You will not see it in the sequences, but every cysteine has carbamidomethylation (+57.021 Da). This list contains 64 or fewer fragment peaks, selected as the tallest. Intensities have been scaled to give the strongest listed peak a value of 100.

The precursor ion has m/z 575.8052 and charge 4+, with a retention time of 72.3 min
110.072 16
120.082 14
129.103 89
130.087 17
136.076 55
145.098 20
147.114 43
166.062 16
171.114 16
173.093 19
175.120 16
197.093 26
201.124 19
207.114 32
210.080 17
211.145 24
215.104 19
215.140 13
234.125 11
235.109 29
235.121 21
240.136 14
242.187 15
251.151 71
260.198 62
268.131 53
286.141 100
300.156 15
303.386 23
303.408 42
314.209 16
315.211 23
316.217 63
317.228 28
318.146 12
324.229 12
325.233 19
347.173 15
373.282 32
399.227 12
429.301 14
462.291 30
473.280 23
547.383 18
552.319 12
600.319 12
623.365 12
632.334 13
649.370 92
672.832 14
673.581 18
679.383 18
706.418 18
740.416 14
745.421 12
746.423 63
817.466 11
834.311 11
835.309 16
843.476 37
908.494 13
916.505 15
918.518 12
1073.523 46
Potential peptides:
  [Acetyl]-ATAVPHCPPKQDLPPPGGYKK (prob. 90%)
Chemical formula: C104H162N28O29S; Theoretical neutral mass: 2299.1783 Da; Error: +5.8 ppm; Intensity explained: 38%; Bonds covered: 7 of 20; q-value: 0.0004; From protein: NADH dehydrogenase [ubiquinone] 1 alpha subcomplex subunit 13 (ND-B16.6, Q9W402); Protein positions: 2-22; Observed mass: 2299.192 Da; Order not fixed by the main ion series: A1-T2, V4-L13, G17-K20
Fragment annotation: 110.072 imm(H) | 129.103 y(1)-H2O | 130.087 y(1)-NH3 | 136.076 imm(Y) | 147.114 y(1) | 197.093 b(2)-H2O | 215.104 b(2) | 268.131 b(3)-H2O | 286.141 b(3) | 552.319 y(5) | 600.319 PPGGYK internal | 649.370 y(6) | 679.383 PPKQDL internal | 746.423 y(7) | 843.476 y(8)

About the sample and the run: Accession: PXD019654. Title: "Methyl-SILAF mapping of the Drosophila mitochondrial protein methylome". Sampled organism(s): Drosophila melanogaster. Digested with trypsin. Peptides were fragmented with HCD.